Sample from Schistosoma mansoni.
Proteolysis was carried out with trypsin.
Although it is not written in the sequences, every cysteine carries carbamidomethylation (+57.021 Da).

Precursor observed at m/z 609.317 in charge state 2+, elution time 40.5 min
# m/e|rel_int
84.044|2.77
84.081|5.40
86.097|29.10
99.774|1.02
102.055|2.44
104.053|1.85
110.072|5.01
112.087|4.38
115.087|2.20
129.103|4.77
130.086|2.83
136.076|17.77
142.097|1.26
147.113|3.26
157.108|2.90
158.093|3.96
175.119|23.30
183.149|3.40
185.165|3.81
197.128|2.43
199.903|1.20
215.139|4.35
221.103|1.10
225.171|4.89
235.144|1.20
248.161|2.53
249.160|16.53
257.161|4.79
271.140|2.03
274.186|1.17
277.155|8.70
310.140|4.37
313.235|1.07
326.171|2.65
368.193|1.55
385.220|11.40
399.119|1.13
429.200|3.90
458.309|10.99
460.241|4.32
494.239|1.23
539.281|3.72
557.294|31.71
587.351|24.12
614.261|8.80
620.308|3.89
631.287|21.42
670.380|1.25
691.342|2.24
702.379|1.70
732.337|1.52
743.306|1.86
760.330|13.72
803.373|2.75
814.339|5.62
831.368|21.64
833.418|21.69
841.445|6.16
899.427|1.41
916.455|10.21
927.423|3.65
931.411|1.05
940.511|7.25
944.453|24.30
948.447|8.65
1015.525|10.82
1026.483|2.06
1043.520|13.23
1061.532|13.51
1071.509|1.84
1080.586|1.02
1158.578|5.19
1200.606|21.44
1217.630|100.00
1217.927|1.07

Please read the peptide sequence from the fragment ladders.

With m/z 609.317 and charge 2+, the precursor has a neutral mass of 1216.619 Da.

Stepping through the y ions from the C-terminus, beginning from water plus a proton (19.018):
y1 175.119: +156.101 = R
y2 274.186: +99.067 = V
y4 458.309: +184.123 = a gap that may be A + L/I (this step gives no order)
y5 587.351: +129.042 = E
y6 702.379: +115.028 = D
y7 833.418: +131.039 = M
y8 948.447: +115.029 = D
y9 1061.532: +113.085 = L/I
Intact peptide (MH+) less the final y ion: 156.09 = R

From a start of one proton (1.007), the b ions read from the N-terminal end:
b 385.220: +384.213 = an unresolved gap
b 631.287: +246.067 = a gap that may be D + M (this step gives no order)
b 760.330: +129.043 = E
b 831.368: +71.038 = A
b 944.453: +113.085 = L/I
b 1043.520: +99.067 = V
Delta (MH+ - H2O - last b): 156.10 = R

For the matched peptide, RLDMDEALVR, the calculated mass is 1216.623 Da. Telling L from I takes more than these masses.

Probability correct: 0.99
Annotation: 84.044 immonium E-H2O | 86.097 immonium L/I | 102.055 immonium E | 104.053 immonium M | 112.087 immonium R-NH3 | 157.108 y1-H2O | 158.093 y1-NH3 | 175.119 y1 | 257.161 y2-NH3 | 274.186 y2 | 368.193 b3-NH3 | 385.220 b3 | 429.200 internal DEAL | 458.309 y4 | 587.351 y5 | 614.261 b5-NH3 | 631.287 b5 | 702.379 y6 | 732.337 a6 | 743.306 b6-NH3 | 760.330 b6 | 803.373 a7 | 814.339 b7-NH3 | 831.368 b7 | 833.418 y7 | 916.455 a8 | 927.423 b8-NH3 | 931.411 y8-NH3 | 944.453 b8 | 948.447 y8 | 1015.525 a9 | 1043.520 b9 | 1061.532 y9 | 1217.630 precursor
Looks chimeric with: IYVGNLPPDTK, 2+, precursor 608.83. Ions: 147.113 y1 | 248.161 y2 | 277.155 b2 | 460.241 y4 | 557.294 y5 | 670.380 y6 | 841.445 y8 | 940.511 y9